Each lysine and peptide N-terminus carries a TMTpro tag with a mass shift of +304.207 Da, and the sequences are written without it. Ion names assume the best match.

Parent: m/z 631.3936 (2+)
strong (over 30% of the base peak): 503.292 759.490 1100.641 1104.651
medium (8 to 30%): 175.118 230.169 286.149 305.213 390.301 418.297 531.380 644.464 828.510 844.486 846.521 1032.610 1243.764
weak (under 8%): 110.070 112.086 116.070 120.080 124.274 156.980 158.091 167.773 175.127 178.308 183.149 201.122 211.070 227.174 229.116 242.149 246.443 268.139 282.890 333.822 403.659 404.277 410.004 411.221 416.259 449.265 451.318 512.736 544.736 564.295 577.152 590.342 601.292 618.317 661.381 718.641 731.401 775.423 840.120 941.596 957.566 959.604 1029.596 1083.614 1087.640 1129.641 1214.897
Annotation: 112.086 [R-NH3 immonium], 158.091 [y1-NH3], 175.118 [y1], 201.122 [internal-SI], 227.174 [internal-LI], 229.116 [internal-ID], 242.149 [internal-IQ], 286.149 [y2-NH3], 305.213 [whole tag], 390.301 [a1], 416.259 [y3], 418.297 [b1], 503.292 [y4], 531.380 [b2], 601.292 [y5-NH3], 618.317 [y5], 644.464 [b3], 731.401 [y6], 759.490 [b4], 828.510 [b5-H2O], 844.486 [y7], 846.521 [b5], 941.596 [b6-H2O], 959.604 [b6]
Suggested sequence: ILIDSIQR, 0.99
Mods: only the fixed ones
Molecular formula: C50[13C]7H101N13[15N]2O16
Calculated mass: 1260.7726 Da
Precursor mass error: +0.0 ppm
Share of listed intensity explained: 62%
Protein's organism: Mus musculus
Observed mass: 1260.773 Da

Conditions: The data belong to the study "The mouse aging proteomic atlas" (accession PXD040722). The biological source of the sample is Mus musculus. Sample details: strain: C57BL/6J; genotype: wild type; mixed in run: ages 6, 15, 24 and 30 months. Digestion of the proteins employed trypsin. Measured on Orbitrap Fusion Lumos.